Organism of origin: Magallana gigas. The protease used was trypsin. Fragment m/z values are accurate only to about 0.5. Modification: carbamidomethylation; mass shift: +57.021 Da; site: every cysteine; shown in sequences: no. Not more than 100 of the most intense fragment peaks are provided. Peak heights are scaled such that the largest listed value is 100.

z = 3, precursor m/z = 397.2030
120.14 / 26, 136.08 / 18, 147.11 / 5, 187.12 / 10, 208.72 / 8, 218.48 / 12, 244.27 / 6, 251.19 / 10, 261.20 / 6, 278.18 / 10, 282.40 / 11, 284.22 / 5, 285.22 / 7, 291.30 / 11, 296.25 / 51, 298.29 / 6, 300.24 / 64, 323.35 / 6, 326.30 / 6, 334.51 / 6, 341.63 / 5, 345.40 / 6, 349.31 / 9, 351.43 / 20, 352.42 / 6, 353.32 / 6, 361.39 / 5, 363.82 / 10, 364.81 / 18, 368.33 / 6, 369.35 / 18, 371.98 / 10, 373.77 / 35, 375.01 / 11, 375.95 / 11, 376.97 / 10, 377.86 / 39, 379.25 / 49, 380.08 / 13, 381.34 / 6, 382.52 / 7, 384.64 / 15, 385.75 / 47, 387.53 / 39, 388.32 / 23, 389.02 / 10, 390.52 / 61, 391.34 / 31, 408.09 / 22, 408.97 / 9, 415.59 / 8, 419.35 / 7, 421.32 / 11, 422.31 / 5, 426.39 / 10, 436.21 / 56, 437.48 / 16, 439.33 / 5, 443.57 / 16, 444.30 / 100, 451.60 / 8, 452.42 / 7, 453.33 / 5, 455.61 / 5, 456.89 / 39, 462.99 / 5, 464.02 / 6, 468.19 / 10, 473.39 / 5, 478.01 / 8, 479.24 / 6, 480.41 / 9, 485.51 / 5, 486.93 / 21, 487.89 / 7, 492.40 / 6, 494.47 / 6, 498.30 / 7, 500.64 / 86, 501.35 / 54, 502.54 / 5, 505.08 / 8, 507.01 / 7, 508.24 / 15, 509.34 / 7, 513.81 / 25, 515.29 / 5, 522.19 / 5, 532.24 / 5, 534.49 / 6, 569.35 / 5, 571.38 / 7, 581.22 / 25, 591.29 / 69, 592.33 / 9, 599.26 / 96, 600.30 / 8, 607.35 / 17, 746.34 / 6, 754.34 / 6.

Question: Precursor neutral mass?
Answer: It comes to 1188.587 Da, via (m/z − 1.00728) × 3.

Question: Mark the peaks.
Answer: {"147.11": "y1", "349.31": "y3", "436.21": "y4", "599.26": "y5", "300.24": "y5 2+", "746.34": "y6", "373.77": "y6 2+", "444.30": "b4", "591.29": "b5", "296.25": "b5 2+", "754.34": "b6", "377.86": "b6 2+", "486.93": "b8 2+", "421.32": "b7 2+ or y7-H2O 2+", "120.14": "imm F", "136.08": "imm Y", "592.33": "b5 M+1", "600.30": "y5 M+1"}

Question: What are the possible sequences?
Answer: KDSLFYSMAK
Posterior probability: 99%

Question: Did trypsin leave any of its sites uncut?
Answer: Yes: after K1 (1 in all).